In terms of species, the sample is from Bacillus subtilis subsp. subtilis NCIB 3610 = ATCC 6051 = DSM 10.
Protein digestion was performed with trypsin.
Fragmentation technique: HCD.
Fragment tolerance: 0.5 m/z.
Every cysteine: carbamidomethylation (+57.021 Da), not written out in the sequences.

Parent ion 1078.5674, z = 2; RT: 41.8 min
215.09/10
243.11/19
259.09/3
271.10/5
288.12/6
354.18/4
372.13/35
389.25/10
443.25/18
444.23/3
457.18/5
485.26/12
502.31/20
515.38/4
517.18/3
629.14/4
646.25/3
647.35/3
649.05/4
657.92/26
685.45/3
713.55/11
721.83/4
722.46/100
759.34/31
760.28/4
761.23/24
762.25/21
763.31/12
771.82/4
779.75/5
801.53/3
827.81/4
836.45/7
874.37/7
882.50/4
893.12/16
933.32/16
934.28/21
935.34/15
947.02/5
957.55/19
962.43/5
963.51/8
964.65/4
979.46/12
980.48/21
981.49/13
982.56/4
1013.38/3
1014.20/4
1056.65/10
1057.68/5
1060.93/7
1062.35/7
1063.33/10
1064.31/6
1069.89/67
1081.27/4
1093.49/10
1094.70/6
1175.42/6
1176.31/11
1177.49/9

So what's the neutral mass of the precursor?
The neutral mass is 2155.120 Da, from (m/z − 1.00728) × 2.

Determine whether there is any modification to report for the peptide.
None.

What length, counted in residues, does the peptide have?
A total of 18 residues.

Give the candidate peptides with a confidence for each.
  IEEIIDENGLRDQEITIR (99%)

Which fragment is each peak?
288.12 y2, 389.25 y3, 502.31 y4, 759.34 y6, 874.37 y7, 657.92 y11 2+, 722.46 y12 2+, 836.45 y14 2+, 893.12 y15 2+, 957.55 y16 2+, 243.11 b2, 372.13 b3, 485.26 b4, 1013.38 b9, 271.10 y2-NH3, 354.18 b3-H2O, 215.09 a2, 457.18 a4, 685.45 a6, 713.55 y12-H2O 2+ or b6, 1069.89 precursor-H2O 2+, 760.28 y6 13C

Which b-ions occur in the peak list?
b2, b3, b4 and b9.

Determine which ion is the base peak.
The identity of the m/z 722.46 peak is y12 2+: the last 12 residues (ENGLRDQEITIR), charge 2+.

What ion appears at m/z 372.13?
m/z 372.13 is due to b3, that is, the first 3 residues (IEE), charge 1+.